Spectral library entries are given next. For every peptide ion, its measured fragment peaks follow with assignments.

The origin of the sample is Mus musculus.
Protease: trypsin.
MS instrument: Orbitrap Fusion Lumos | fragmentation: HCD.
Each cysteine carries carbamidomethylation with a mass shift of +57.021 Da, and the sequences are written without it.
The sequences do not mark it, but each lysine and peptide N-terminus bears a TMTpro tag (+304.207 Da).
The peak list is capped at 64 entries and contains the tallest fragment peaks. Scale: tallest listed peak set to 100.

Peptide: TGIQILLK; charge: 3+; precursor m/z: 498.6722
101.071|11 [Q immonium]
110.071|10
120.081|5
136.076|10
141.102|3
149.123|3
149.132|7
149.141|10
149.151|18
149.160|8
149.170|5
169.097|5
169.133|5
175.119|7
178.256|10
178.266|6
197.129|3
199.180|7
230.170|11
274.690|12
288.687|7
305.215|17 [whole tag]
323.226|9
352.717|10
388.288|5
406.263|6 [b1]
409.261|4
418.298|9
440.282|9
451.320|71 [y1]
461.304|4
463.284|41 [b2]
468.278|22
486.768|4
505.331|9
518.327|6
531.384|4
543.309|6
543.812|11
548.373|33 [a3]
555.358|6
564.405|67 [y2]
576.368|48 [b3]
581.366|5
591.328|4
592.844|7
593.393|4
618.418|12
628.361|6
628.864|7
631.411|7
632.415|9
638.381|17
676.434|6 [a4]
677.490|19 [y3]
703.425|4
704.427|100 [b4]
731.498|5
790.575|5 [y4]
807.478|3
814.537|7
817.510|24 [b5]
878.514|3
1031.570|4
Confidence in the match: high, 90%

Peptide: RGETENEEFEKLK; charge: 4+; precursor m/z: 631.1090
102.055|6 [E immonium]
120.081|5 [F immonium]
136.076|20
178.263|16
230.170|20
305.214|13 [whole tag]
323.225|7
350.146|7
381.213|7
388.288|8
409.724|7
414.733|5
421.184|13
426.214|18
432.188|15
439.240|7 [b5++]
451.320|62 [y1]
468.277|10
498.858|9 [y3++]
514.233|7
521.270|24
539.315|44
546.784|7
560.782|9 [b7++]
563.374|5 [y4++]
564.405|32 [y2]
566.348|10
584.247|8
611.305|5
622.366|5
623.369|46
625.302|21 [b8++]
626.602|5 [precursor-H2O++++]
626.853|8 [precursor-NH3++++]
636.913|11 [y5++]
645.333|6
653.344|6 [b11+++]
659.866|5
677.488|10
693.390|31
701.435|6 [y6++]
722.439|18
739.741|7
763.359|10 [b10++]
764.754|9
782.757|9
787.762|21
789.101|100
822.979|6 [y8++]
828.460|6
840.549|7
856.453|17
970.498|10 [b11-H2O++]
979.510|8 [b11++]
1031.043|6
1095.072|5
1101.072|11
1103.081|8
1104.083|28
1118.082|5
1120.574|8
1249.600|7 [b8]
1525.714|6 [b10]
1542.730|5
Confidence in the match: very high, 99%

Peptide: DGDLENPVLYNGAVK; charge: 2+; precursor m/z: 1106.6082
102.093|5
103.368|5
114.907|4
120.893|5
139.610|6
140.446|5
140.510|5
153.785|6
159.175|6
160.426|6
169.134|10
169.517|7
170.286|6
178.256|82
178.266|53
230.171|29
235.487|7
243.136|7 [internal LE]
284.789|9
291.738|7
305.215|18 [whole tag]
420.240|39 [b1]
451.320|100 [y1]
533.223|8
550.389|32 [y2]
574.334|20
592.290|97 [b3]
613.184|9
621.431|11 [y3]
624.250|8
678.445|36 [y4]
705.374|29 [b4]
792.490|29 [y5]
806.431|13
834.419|48 [b5]
920.458|9
948.460|81 [b6]
955.552|23 [y6]
1045.513|18 [b7]
1068.636|28 [y7]
1085.051|8
1116.586|9 [a8]
1144.583|26 [b8]
1145.583|28 [b8 isotope]
1227.772|9
1257.671|10 [b9]
1258.670|13 [b9 isotope]
1264.757|11 [y9]
1822.787|9
Confidence in the match: very high, 99%

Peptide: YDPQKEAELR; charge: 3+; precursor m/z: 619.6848
175.119|20 [y1]
178.255|12
178.265|15
210.025|9
225.175|3
230.170|22
232.177|4
262.151|7
288.203|27 [y2]
305.215|10 [whole tag]
323.225|16
365.227|29
381.214|5
388.288|5
393.738|6
397.199|9
409.724|47
425.708|4
426.214|73
451.320|12
455.712|5
466.264|4
468.280|4 [b1]
488.282|10 [y4]
500.718|38
569.843|9
580.362|5
582.301|4
583.252|3
583.305|66 [b2]
610.736|16
637.373|4
637.873|100 [y8++]
661.313|5
685.382|5 [b6++]
695.295|3
695.387|5 [y9++]
785.424|13 [b8++]
814.439|6
841.456|3
841.953|5
843.304|12
848.957|20
850.462|42
850.961|53
864.958|3
987.539|3 [internal PQKEAE]
1063.337|3
1064.340|3
1064.539|3
1078.552|3
1080.556|14
1081.360|5
1081.554|23
1114.607|7
1117.617|17
1118.615|24
1274.737|6 [y8]
1536.770|4
1542.792|12
1544.806|10
1546.802|5
1548.789|4
1570.771|4
Confidence in the match: very high, 99%